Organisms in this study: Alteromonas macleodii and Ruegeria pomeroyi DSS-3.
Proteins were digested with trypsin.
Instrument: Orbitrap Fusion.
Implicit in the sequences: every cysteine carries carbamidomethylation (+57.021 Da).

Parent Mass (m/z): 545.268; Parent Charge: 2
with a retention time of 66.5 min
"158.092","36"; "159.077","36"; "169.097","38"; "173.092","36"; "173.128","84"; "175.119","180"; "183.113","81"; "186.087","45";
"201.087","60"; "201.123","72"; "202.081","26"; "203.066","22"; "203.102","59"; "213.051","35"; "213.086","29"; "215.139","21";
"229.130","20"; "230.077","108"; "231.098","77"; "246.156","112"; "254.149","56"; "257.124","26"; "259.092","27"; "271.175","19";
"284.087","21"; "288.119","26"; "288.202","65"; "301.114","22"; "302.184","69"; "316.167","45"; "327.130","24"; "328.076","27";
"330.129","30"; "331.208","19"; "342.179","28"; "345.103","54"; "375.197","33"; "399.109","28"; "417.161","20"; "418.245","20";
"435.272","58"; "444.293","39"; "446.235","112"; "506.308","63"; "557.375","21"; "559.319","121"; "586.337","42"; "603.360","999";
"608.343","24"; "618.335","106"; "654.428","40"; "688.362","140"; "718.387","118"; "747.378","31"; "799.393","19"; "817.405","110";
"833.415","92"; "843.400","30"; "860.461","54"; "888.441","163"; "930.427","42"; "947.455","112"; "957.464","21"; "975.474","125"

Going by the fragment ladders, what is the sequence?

The precursor ion (m/z 545.268, charge 2+) has a neutral mass of 1088.521 Da.

y ions read from the C-terminal end; the starting point is water plus a proton (19.018):
y1 175.119: +156.101 = R
y2 288.202: +113.083 = L/I
y3 435.272: +147.070 = F
y4 506.308: +71.036 = A
y5 603.360: +97.052 = P
y6 718.387: +115.027 = D
y7 833.415: +115.028 = D
y8 947.455: +114.040 = N
Gap from the last y ion to MH+: 142.07 = tentatively A + A

That gives <142.07>NDDPAFLR; these steps do not settle the rest. L stands for leucine or isoleucine, which have the same mass.

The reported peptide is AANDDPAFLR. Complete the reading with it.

142.07: AA, 142.074 by calculation
Its calculated mass is 1088.525 Da, and the precursor gives 1088.521.

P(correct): 99%
Peak assignments: y(1) 175.119, y(2) 288.202, y(3) 435.272, y(4) 506.308, y(5) 603.360, y(5)++ 302.184, y(6) 718.387, y(7) 833.415, y(8) 947.455, b(3) 257.124, y(1)-NH3 158.092, y(2)-NH3 271.175, y(3)-NH3 418.245, y(5)-NH3 586.337, y(8)-NH3 930.427, a(3) 229.130, internal PA 169.097, internal AN 186.087, internal ND-CO 202.081, internal DP 213.086, internal ND 230.077, internal AND 301.114, internal PAF 316.167, internal NDD 345.103
Likely co-fragmented peptide: LSAEEIAEAR (2+), giving b(2) 201.123, y(2) 246.156, y(3) 375.197, y(4) 446.235, y(5) 559.319, y(6) 688.362, y(7) 817.405, y(8) 888.441, y(9) 975.474